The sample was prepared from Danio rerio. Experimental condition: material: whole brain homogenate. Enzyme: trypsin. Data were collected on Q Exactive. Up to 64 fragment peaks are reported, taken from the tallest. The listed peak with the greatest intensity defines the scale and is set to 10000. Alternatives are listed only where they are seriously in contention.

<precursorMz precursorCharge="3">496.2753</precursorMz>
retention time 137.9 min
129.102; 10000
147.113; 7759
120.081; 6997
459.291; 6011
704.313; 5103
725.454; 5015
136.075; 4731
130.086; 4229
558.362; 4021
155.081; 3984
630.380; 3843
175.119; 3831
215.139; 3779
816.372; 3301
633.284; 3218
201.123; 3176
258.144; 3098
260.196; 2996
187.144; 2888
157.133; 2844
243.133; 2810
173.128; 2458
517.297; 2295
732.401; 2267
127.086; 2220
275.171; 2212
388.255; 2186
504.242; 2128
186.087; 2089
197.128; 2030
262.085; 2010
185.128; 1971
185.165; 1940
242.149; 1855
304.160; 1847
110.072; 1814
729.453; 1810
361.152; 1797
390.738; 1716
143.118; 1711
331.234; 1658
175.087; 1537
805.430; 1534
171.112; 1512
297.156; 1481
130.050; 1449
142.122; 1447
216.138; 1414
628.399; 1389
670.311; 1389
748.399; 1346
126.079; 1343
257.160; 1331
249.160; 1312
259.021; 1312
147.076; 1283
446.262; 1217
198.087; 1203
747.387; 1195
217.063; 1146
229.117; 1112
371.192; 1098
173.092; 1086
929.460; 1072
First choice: SKQLEDDLVALQK [99%]
Chemical formula: C64H111N17O23
Labelled peaks:
- 129.102: y1-H2O
- 130.086: y1-NH3
- 147.113: y1
- 257.160: y2-H2O
- 258.144: y2-NH3
- 275.171: y2
- 371.192: int. QLE
- 388.255: y3
- 459.291: y4
- 558.362: y5
- 816.372: b7
- 929.460: b8